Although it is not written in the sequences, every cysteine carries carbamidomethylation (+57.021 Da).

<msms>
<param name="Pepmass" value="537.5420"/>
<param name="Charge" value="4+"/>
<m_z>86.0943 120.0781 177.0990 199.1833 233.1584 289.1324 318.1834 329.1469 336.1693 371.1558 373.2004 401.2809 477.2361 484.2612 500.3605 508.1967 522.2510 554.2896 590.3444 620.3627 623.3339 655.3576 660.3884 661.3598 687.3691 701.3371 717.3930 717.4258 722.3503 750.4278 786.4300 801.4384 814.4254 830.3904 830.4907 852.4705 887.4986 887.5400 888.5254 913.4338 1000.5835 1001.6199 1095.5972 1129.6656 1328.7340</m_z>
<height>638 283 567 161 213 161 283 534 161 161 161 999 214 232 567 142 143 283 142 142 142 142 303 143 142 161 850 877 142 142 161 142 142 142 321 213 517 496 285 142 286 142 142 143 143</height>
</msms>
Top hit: GFLFGPSLAQELGLGCVLIR (confidence 0.90)
Formula: C99H159N25O26S
Matched intensity: 44%
Cleavages seen: 8 of 19
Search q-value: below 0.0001
Taxon: Homo sapiens
Observed mass: 2146.139 Da
Peak labels: 401.2809 -> y3+, 500.3605 -> y4+, 660.3884 -> y5+, 830.4907 -> y7+, 887.4986 -> y8+, 1000.5835 -> y9+, 1328.7340 -> y12+, 318.1834 -> b3+, 801.4384 -> b8-H2O+, 177.0990 -> a2+, 329.1469 -> AQE internal, 86.0943 -> immonium L/I, 120.0781 -> immonium F

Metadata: The sample is from Homo sapiens. Digestion was done with trypsin. Which instrument? TripleTOF 5600.